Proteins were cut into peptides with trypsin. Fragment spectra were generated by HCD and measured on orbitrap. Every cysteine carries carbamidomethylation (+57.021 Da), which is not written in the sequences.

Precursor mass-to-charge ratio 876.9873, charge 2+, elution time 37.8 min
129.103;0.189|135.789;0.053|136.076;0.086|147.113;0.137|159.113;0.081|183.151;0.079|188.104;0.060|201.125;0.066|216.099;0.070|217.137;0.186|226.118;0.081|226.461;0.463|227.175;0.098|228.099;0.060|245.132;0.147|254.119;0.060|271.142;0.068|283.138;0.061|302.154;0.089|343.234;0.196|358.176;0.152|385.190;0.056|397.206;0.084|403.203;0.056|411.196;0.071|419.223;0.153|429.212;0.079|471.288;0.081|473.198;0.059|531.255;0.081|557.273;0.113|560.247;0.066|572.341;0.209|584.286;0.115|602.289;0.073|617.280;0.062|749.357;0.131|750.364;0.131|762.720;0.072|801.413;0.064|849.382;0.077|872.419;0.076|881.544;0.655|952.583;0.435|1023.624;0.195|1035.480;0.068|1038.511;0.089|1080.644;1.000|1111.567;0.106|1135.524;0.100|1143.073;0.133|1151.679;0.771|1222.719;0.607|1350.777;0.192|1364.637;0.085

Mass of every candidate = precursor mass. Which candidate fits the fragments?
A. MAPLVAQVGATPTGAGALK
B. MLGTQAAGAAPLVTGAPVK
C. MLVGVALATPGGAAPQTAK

B; MLGTQAAGAAPLVTGAPVK.

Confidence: confident, 99%
Identified fragments:
129.103	y1-H2O
147.113	y1
201.125	VT internal
217.137	a2
226.118	GAP internal
245.132	b2
271.142	QAA internal
302.154	b3
343.234	y3
385.190	b4-H2O
403.203	b4
471.288	y5
531.255	b5
572.341	y6
584.286	b6-H2O
602.289	b6
872.419	b10
881.544	y9
952.583	y10
1023.624	y11
1080.644	y12
1151.679	y13
1222.719	y14
1350.777	y15